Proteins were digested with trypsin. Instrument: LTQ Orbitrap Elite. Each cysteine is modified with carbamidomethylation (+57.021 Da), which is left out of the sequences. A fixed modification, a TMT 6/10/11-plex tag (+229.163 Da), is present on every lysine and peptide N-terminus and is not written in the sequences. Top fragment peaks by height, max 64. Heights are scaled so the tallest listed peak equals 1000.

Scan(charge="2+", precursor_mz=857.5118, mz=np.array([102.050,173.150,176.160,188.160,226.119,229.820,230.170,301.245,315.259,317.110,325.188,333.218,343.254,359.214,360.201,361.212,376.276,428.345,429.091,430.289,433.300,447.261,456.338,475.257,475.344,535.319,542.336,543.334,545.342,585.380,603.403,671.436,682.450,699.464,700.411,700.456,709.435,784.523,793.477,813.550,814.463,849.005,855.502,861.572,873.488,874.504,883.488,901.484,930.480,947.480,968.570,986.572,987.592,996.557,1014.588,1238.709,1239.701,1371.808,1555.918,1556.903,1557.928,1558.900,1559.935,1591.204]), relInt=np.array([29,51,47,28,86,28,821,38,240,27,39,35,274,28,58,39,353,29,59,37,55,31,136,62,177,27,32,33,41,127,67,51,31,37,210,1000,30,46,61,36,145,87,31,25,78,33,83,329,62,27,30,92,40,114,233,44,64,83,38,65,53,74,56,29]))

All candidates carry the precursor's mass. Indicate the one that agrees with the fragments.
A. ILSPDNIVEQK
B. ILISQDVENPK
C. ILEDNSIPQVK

(C)
Ion types: b and y; matched: 3 for A, 4 for B and 9 for C.

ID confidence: 99%
Annotation:
y1: 376.276
y2: 475.344
y3: 603.403
y4: 700.456
b1: 343.254
b2: 456.338
b3: 585.380
b4: 700.411
b6: 901.484
y4-H2O: 682.450
b7-H2O: 996.557
a1: 315.259
a2: 428.345
a6: 873.488
prec-NH3^2: 849.005
internal PQ: 226.119
internal DNS: 317.110
internal PQV: 325.188
intact tag: 230.170